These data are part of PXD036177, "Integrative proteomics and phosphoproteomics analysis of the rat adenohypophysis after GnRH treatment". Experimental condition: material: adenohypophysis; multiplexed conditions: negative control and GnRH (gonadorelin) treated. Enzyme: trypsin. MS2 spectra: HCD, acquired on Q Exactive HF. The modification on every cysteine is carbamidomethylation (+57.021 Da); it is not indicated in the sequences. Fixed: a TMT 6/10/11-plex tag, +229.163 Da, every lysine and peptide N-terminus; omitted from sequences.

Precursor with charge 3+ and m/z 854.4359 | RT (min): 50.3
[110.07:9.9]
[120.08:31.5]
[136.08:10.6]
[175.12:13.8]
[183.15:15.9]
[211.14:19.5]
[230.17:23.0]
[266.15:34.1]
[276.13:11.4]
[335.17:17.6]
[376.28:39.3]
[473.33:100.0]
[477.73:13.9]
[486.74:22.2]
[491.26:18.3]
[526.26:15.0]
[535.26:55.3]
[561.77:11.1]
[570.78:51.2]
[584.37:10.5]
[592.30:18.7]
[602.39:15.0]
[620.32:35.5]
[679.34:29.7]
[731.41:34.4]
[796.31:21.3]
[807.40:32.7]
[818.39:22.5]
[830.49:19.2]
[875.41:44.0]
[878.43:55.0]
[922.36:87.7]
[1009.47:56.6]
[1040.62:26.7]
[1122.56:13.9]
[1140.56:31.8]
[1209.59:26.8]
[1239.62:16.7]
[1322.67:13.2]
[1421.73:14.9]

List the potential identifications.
{"GWETDGPPAVLSIMAQSTSTQR": 0.99}

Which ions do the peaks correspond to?
- y(1), 175.12
- y(4), 491.26
- y(5), 592.30
- y(6), 679.34
- y(7), 807.40
- y(8), 878.43
- y(9), 1009.47
- y(10), 1122.56
- y(11), 1209.59
- y(12), 1322.67
- b(5), 818.39
- b(6), 875.41
- b(9), 1140.56
- b(10), 1239.62
- internal PPA, 266.15
- tag ion, 230.17

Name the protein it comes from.
E3 ubiquitin-protein ligase UBR4 (Ubr4, Q2TL32), residues 499 to 520; the same sequence is also encoded elsewhere (other genes: 1).

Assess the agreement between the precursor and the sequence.
The mass error is +2.5 ppm, as the calculated m/z is 854.4338.

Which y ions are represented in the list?
y1, y4, y5, y6, y7, y8, y9, y10, y11 and y12.